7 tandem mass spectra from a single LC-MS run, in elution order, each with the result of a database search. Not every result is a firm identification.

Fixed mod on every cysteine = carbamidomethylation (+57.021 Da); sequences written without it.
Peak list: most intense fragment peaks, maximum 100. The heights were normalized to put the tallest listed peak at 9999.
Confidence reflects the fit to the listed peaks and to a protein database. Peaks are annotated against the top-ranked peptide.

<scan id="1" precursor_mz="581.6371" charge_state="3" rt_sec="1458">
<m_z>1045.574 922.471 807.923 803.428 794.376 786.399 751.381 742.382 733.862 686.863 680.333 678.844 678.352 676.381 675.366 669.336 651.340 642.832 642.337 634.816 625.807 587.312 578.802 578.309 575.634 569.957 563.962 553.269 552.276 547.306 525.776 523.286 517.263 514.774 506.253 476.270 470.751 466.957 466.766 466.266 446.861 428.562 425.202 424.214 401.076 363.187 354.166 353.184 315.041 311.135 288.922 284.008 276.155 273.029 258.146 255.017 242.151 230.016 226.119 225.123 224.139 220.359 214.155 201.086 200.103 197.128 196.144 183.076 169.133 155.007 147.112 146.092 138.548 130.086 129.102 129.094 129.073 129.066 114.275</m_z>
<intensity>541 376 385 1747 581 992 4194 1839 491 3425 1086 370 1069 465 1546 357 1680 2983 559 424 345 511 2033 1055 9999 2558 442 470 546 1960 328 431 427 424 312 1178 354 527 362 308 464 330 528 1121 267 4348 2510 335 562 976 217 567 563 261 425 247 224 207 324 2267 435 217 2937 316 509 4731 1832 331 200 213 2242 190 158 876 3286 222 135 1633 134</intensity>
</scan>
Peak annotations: 147.11 (y1+ +K); 276.16 (y2+ +E); 363.19 (y3+ +S); 476.27 (y4+ +I); 547.31 (y5+ +A); 675.37 (y6+ +Q); 803.43 (y7+ +Q); 466.27 (y8++ +K); 1045.57 (y9+ +N); 523.29 (y9++); 587.31 (y10++ +Q); 651.34 (y11++ +Q); 686.86 (y12++ +A); 751.38 (y13++ +E); 807.92 (y14++ +I); 242.15 (b2+ +QI); 470.75 (b8++); 129.10 (y1-H2O+); 130.09 (y1-NH3+); 258.15 (y2-H2O+); 786.40 (y7-NH3+); 514.77 (y9-NH3++); 578.31 (y10-H2O++); 578.80 (y10-NH3++); 642.34 (y11-H2O++); 642.83 (y11-NH3++); 678.35 (y12-NH3++); 742.38 (y13-H2O++); 224.14 (b2-H2O+); 225.12 (b2-NH3+); 353.18 (b3-H2O+); 354.17 (b3-NH3+); 424.21 (b4-H2O+); 425.20 (b4-NH3+); 552.28 (b5-H2O+); 553.27 (b5-NH3+); 680.33 (b6-H2O+); 794.38 (b7-H2O+); 922.47 (b8-H2O+); 525.78 (b9-H2O++); 625.81 (b11-NH3++); 214.16 (a2+); 575.63 (prec-H2O+++); 183.08 (int(EA-H2O)); 200.10 (int(AQ)); 201.09 (int(EA)); 466.77 (y8++ isotope)
Proposed peptide: QIEAQQNKQQAISEK
Conf.: confident, 99%
Theoretical neutral mass: 1741.8959 Da
Protein match: RNA polymerase II-associated protein 3 (RPAP3, Q9H6T3)

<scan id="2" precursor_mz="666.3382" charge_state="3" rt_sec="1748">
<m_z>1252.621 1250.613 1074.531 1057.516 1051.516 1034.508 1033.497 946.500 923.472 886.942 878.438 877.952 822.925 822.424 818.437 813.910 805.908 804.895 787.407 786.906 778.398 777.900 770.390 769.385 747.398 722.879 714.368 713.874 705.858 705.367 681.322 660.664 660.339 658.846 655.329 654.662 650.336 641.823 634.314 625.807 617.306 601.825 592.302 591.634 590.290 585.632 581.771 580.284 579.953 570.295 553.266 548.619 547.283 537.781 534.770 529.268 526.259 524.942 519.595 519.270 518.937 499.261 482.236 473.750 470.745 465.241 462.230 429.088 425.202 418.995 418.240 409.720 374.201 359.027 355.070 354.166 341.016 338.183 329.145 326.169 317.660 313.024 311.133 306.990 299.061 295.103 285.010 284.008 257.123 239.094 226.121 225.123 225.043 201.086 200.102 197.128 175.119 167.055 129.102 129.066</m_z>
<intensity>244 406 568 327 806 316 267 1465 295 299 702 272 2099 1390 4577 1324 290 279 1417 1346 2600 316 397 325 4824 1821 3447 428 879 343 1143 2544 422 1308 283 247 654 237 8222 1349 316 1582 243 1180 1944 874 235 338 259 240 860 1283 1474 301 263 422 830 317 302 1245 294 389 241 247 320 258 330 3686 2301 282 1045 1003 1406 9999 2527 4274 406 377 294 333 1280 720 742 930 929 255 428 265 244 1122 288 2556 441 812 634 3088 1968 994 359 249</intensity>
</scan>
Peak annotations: 175.12 (y1+ +R); 418.24 (y3+ +KD); 547.28 (y4+ +E); 634.31 (y5+ +S); 317.66 (y5++); 747.40 (y6+ +I); 374.20 (y6++); 818.44 (y7+ +A); 409.72 (y7++); 946.50 (y8+ +Q); 473.75 (y8++); 537.78 (y9++ +Q); 601.83 (y10++ +K); 658.85 (y11++ +N); 722.88 (y12++ +Q); 786.91 (y13++ +Q); 822.42 (y14++ +A); 548.62 (y14+++); 886.94 (y15++ +E); 591.63 (y15+++); 225.12 (b2+ +[-17.0265]-QI); 354.17 (b3+ +E); 425.20 (b4+ +A); 553.27 (b5+ +Q); 681.32 (b6+ +Q); 462.23 (b8++ +NK); 1051.52 (b9+ +Q); 526.26 (b9++); 590.29 (b10++ +Q); 1250.61 (b11+ +A); 625.81 (b11++); 529.27 (y4-H2O+); 465.24 (y8-NH3++); 1057.52 (y9-NH3+); 650.34 (y11-NH3++); 713.87 (y12-H2O++); 714.37 (y12-NH3++); 777.90 (y13-H2O++); 778.40 (y13-NH3++); 813.91 (y14-NH3++); 877.95 (y15-H2O++); 878.44 (y15-NH3++); 1033.50 (b9-H2O+); 581.77 (b10-NH3++); 197.13 (a2+); 326.17 (a3+); 660.34 (prec-H2O+++); 660.66 (prec-NH3+++); 200.10 (int(AQ)); 201.09 (int(EA)); 257.12 (int(QQ)); 311.13 (int(EAQ-H2O)); 329.15 (int(EAQ)); 499.26 (int(QQNK)); 787.41 (y13++ isotope); 822.93 (y14++ isotope); 1034.51 (b9-H2O+ isotope)
Proposed peptide: [-17.0265]-QIEAQQNKQQAISEKDR
Conf.: confident, 99%
Theoretical neutral mass: 1995.9974 Da
Protein match: RNA polymerase II-associated protein 3 (RPAP3, Q9H6T3)

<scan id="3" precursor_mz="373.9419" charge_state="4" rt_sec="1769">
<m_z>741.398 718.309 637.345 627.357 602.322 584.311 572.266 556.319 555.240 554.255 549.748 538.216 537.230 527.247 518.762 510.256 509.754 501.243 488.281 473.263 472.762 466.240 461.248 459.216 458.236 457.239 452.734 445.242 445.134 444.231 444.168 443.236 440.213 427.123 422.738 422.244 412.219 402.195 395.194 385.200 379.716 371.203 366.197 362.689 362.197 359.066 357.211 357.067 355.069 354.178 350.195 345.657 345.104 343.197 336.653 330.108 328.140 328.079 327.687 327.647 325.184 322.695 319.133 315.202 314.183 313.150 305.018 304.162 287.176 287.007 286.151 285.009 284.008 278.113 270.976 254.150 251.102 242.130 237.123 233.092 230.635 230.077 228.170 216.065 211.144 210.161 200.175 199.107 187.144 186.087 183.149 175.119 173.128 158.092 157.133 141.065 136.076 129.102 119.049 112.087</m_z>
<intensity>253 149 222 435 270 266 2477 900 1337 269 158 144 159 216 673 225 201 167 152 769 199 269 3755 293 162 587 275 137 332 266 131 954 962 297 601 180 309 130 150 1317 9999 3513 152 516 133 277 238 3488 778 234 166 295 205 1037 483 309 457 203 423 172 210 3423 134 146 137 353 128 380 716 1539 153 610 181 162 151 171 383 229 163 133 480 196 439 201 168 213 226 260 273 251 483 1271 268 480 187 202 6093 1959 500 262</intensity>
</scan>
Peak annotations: 175.12 (y1+ +R); 304.16 (y2+ +E); 230.64 (y3++ +R); 287.18 (y4++ +L); 322.70 (y5++ +A); 379.72 (y6++ +N); 461.25 (y7++ +Y); 518.76 (y8++ +D); 228.17 (b2+ +KV); 343.20 (b3+ +D); 457.24 (b4+ +N); 572.27 (b5+ +D); 440.21 (b11+++); 158.09 (y1-NH3+); 286.15 (y2-H2O+); 443.24 (y3-NH3+); 556.32 (y4-NH3+); 627.36 (y5-NH3+); 314.18 (y5-NH3++); 741.40 (y6-NH3+); 371.20 (y6-NH3++); 452.73 (y7-NH3++); 509.75 (y8-H2O++); 210.16 (b2-H2O+); 211.14 (b2-NH3+); 325.18 (b3-H2O+); 554.26 (b5-H2O+); 555.24 (b5-NH3+); 718.31 (b6-NH3+); 200.18 (a2+); 315.20 (a3+); 186.09 (int(NA)); 230.08 (int(DN)); 278.11 (int(YN)); 345.10 (int(DND)); 444.17 (int(VDND)); 112.09 (Imm-R-NH3); 136.08 (Imm-Y); 510.26 (y8-H2O++ isotope)
Proposed peptide: KVDNDYNALRER
Conf.: confident, 99%
Theoretical neutral mass: 1491.7430 Da
Protein match: Unconventional prefoldin RPB5 interactor 1 (URI1, O94763)

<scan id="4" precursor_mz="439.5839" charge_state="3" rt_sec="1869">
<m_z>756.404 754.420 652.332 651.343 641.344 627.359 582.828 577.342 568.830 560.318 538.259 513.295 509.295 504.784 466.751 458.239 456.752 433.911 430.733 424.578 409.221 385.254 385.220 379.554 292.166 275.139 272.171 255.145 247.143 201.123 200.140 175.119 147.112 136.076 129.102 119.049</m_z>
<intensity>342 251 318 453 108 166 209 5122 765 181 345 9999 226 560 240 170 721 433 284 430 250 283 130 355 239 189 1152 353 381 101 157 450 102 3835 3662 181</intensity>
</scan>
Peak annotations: 175.12 (y1+ +R); 272.17 (y2+ +P); 385.25 (y3+ +L); 627.36 (y5+ +NQ); 756.40 (y6+ +E); 456.75 (y7++ +R); 513.30 (y8++ +L); 577.34 (y9++ +K); 292.17 (b2+ +YK); 466.75 (b7++); 255.15 (y2-NH3+); 504.78 (y8-NH3++); 568.83 (y9-NH3++); 275.14 (b2-NH3+); 458.24 (b7-NH3++); 433.91 (prec-NH3+++); 136.08 (Imm-Y)
Proposed peptide: YKLRENQLPR
Conf.: confident, 99%
Theoretical neutral mass: 1315.7361 Da
Protein match: DNA-directed RNA polymerases I, II, and III subunit RPABC1 (POLR2E, P19388)

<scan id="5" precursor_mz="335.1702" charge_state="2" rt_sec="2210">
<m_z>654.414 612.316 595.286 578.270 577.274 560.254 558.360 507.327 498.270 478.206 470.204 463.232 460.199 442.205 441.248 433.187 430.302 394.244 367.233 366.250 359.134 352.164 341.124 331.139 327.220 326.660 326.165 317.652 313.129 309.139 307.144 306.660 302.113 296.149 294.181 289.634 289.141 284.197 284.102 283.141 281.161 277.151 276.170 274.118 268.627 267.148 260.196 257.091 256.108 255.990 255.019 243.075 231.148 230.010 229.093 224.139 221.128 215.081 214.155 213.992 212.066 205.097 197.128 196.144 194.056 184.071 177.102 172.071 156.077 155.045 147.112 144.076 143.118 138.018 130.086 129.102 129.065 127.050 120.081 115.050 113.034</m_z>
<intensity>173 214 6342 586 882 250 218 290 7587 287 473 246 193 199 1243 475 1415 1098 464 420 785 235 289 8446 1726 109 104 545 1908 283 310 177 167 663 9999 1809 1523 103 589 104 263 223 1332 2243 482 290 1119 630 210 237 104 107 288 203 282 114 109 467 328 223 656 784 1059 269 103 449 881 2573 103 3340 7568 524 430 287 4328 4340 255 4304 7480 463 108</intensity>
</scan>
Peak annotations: 147.11 (y1+ +K); 294.18 (y2+ +F); 441.25 (y3+ +F); 498.27 (y4+ +G); 612.32 (y5+ +N); 306.66 (y5++); 172.07 (b2+ +GN); 229.09 (b3+ +G); 129.10 (y1-H2O+); 130.09 (y1-NH3+); 276.17 (y2-H2O+); 277.15 (y2-NH3+); 595.29 (y5-NH3+); 155.05 (b2-NH3+); 212.07 (b3-NH3+); 359.13 (b4-NH3+); 144.08 (a2+); 326.17 (prec-H2O++); 326.66 (prec-NH3++); 177.10 (int(GF-CO)); 205.10 (int(GF)); 352.16 (int(GFF)); 120.08 (Imm-F)
Proposed peptide: GNGFFK
Conf.: confident, 98%
Theoretical neutral mass: 668.3282 Da
Protein match: RNA polymerase II-associated protein 3 (RPAP3, Q9H6T3)

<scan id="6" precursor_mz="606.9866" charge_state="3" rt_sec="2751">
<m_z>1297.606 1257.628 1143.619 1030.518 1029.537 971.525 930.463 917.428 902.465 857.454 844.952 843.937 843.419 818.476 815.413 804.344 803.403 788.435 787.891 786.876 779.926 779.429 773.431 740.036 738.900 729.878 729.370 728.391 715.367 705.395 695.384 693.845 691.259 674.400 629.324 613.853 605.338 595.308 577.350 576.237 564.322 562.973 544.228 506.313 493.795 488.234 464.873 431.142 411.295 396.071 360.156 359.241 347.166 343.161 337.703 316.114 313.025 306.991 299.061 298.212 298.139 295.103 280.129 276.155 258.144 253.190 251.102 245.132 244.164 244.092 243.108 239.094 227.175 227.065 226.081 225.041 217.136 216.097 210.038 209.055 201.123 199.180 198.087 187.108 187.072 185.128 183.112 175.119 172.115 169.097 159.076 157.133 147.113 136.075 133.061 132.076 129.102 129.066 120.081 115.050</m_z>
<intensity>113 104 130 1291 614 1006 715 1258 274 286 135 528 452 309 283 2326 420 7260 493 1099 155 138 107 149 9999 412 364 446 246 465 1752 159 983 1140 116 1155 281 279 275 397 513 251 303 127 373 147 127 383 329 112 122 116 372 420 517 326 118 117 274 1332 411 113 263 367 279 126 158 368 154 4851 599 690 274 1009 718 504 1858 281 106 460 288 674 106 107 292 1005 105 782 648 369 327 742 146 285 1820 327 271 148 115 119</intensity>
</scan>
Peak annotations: 175.12 (y1+ +R); 359.24 (y3+ +LA); 506.31 (y4+ +F); 577.35 (y5+ +A); 674.40 (y6+ +P); 337.70 (y6++); 971.53 (y9+ +PAE); 564.32 (y10++ +R); 613.85 (y11++ +V); 695.38 (y12++ +Y); 738.90 (y13++ +S); 788.44 (y14++ +V); 244.09 (b2+ +N[+0.9840]Q); 343.16 (b3+ +V); 857.45 (y8-NH3+); 605.34 (y11-NH3++); 779.43 (y14-H2O++); 779.93 (y14-NH3++); 226.08 (b2-H2O+); 227.07 (b2-NH3+); 576.24 (b5-NH3+); 216.10 (a2+); 157.13 (int(LA-CO)); 169.10 (int(PA)); 185.13 (int(LA)); 187.11 (int(VS)); 251.10 (int(SY)); 280.13 (int(PAE-H2O)); 298.14 (int(PAE)); 120.08 (Imm-F); 136.08 (Imm-Y)
Proposed peptide: N[+0.9840]QVSYVRPAEPAFLAR
Conf.: possible, 60%
Could also be: NQ[+0.9840]VSYVRPAEPAFLAR [possible, 40%]
Protein match: Uncharacterized protein KIAA1143 (KIAA1143, Q96AT1)

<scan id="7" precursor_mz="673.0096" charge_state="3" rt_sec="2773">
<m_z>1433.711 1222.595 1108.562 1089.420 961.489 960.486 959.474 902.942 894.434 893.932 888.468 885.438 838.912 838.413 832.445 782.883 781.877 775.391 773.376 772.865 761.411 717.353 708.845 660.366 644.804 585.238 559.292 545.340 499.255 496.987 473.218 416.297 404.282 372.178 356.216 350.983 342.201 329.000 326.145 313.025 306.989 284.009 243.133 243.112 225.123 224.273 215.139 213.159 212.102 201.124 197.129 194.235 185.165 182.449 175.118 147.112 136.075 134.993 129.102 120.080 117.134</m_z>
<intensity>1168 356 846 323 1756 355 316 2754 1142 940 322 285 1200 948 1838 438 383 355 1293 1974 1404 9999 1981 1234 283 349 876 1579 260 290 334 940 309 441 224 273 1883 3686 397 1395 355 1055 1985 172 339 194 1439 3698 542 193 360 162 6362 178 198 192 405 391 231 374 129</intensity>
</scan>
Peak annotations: 147.11 (y1+ +K); 416.30 (y3+ +LR); 545.34 (y4+ +E); 660.37 (y5+ +N[+0.9840]); 761.41 (y6+ +T); 832.45 (y7+ +A); 961.49 (y8+ +E); 1108.56 (y9+ +F); 1222.60 (y10+ +N); 1433.71 (y12+ +PN); 717.35 (y12++); 781.88 (y13++ +E); 838.41 (y14++ +L); 902.94 (y15++ +E); 959.47 (y16++ +L); 213.16 (b2+ +VL); 342.20 (b3+ +E); 129.10 (y1-H2O+); 708.85 (y12-NH3++); 772.87 (y13-H2O++); 773.38 (y13-NH3++); 893.93 (y15-H2O++); 894.43 (y15-NH3++); 185.17 (a2+); 212.10 (int(PN)); 215.14 (int(LE-CO)); 225.12 (int(LE-H2O)); 243.13 (int(LE)); 326.15 (int(PNN)); 356.22 (int(LEL)); 372.18 (int(ELE)); 120.08 (Imm-F); 838.91 (y14++ isotope)
Proposed peptide: VLELEPNNFEATN[+0.9840]ELRK
Conf.: confident, 99%
Theoretical neutral mass: 2016.0164 Da
Protein match: RNA polymerase II-associated protein 3 (RPAP3, Q9H6T3)

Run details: Species of origin: Homo sapiens. The peptides result from digestion with trypsin. Peptide fragmentation: HCD.